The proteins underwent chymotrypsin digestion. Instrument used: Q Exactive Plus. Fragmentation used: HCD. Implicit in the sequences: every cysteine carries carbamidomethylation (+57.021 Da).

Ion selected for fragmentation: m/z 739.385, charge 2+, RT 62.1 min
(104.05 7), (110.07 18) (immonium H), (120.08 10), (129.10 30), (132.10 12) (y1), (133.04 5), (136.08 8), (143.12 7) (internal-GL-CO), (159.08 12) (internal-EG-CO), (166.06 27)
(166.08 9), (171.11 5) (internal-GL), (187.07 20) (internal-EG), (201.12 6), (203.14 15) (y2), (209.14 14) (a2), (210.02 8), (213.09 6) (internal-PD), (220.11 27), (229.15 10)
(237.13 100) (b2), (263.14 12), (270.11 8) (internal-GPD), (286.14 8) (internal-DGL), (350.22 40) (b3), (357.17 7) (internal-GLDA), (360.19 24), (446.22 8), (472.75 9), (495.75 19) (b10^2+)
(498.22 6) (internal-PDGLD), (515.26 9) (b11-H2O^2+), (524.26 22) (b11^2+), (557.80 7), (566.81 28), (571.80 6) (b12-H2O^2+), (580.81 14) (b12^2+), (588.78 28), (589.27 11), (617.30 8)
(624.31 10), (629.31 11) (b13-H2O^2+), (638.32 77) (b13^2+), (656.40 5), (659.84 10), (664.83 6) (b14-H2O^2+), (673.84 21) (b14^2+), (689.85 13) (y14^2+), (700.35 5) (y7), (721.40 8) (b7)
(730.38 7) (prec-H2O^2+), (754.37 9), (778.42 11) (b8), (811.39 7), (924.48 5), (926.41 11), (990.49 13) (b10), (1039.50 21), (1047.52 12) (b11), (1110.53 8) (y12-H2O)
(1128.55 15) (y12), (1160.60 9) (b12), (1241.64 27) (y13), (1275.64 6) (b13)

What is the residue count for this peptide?
It has 15 residues.

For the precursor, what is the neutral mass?
Neutral mass = 2 × (m/z − 1.00728) = 1476.755 Da.

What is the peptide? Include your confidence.
VHLKEGGGPDGLDAL
Posterior probability: 0.99

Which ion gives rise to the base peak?
m/z 237.13 is identified as b2, representing the first 2 residues (VH), charge 1+.

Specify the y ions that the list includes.
y1, y2, y7, y12, y13 and y14.

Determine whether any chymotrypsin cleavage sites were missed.
missed=2; after L3 and L12.

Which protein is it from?
PiggyBac transposable element-derived protein 5 (PGBD5, Q8N414), residues 301 to 315.